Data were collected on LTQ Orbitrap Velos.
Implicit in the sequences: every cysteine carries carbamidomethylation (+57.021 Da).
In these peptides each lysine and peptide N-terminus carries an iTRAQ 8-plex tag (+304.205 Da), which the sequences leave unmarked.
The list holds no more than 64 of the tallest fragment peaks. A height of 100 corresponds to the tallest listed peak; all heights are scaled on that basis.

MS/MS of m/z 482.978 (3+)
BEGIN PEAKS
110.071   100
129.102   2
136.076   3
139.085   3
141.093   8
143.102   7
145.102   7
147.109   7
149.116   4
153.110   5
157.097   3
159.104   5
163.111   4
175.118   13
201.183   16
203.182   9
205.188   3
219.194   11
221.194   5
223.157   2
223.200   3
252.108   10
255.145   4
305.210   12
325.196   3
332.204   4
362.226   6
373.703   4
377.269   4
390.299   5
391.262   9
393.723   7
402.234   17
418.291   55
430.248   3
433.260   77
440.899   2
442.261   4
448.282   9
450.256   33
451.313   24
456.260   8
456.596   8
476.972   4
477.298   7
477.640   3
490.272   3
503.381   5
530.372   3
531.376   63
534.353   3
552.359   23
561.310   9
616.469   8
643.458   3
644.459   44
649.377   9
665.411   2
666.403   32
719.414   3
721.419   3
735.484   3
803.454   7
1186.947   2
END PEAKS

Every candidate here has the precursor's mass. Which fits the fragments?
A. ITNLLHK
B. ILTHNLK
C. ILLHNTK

Answer: C, ILLHNTK.

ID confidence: 99%
What each peak is:
* 451.313 = y1
* 552.359 = y2
* 666.403 = y3
* 803.454 = y4
* 402.234 = y4^2
* 418.291 = b1
* 531.376 = b2
* 644.459 = b3
* 391.262 = b4^2
* 448.282 = b5^2
* 534.353 = y2-H2O
* 649.377 = y3-NH3
* 393.723 = y4-NH3^2
* 390.299 = a1
* 503.381 = a2
* 616.469 = a3
* 476.972 = precursor-H2O^3
* 477.298 = precursor-NH3^3
* 252.108 = internal HN
* 110.071 = immonium H
* 305.210 = cleaved tag
* 477.640 = precursor-NH3^3 iso1